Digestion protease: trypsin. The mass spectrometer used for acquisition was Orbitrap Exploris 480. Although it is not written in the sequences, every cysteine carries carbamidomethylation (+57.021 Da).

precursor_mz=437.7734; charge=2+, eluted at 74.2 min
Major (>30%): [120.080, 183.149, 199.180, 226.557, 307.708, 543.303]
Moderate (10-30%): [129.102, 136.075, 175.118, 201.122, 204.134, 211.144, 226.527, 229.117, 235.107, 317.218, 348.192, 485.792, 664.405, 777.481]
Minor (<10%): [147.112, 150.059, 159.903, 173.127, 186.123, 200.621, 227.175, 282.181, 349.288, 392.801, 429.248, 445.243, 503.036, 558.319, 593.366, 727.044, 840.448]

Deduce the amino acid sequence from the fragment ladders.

The neutral mass is 873.532 Da for the 2+ precursor at m/z 437.7734.

y ions, from the C-terminus, starting at water plus a proton (19.018):
y1 147.112: +128.094 = K
y2 204.134: +57.022 = G
y3 317.218: +113.084 = L/I
y5 593.366: +276.148 = maybe L/I + Y; order not shown
y6 664.405: +71.039 = A
y7 777.481: +113.076 = L/I
Last y -> MH+ (whole peptide): 97.06 = P

The b series goes from the N-terminus, and its starting value is a proton (1.007):
b2 211.144: +210.137 = maybe L/I + P; order not shown
b3 282.181: +71.037 = A
b4 445.243: +163.062 = Y

b 445.243 plus y 317.218 differs from the neutral mass plus two protons by 113.09 = L/I

Assigned peptide PIAYLLGK, theoretical mass 873.532 Da. The masses do not tell L from I, so that choice is not read from the ladders.

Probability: 99%
Fragment assignments:
129.10  y1-H2O
136.08  Imm-Y
147.11  y1
183.15  a2
186.12  y2-H2O
204.13  y2
211.14  b2
282.18  b3
317.22  y3
348.19  int IAY
445.24  b4
593.37  y5
664.41  y6
777.48  y7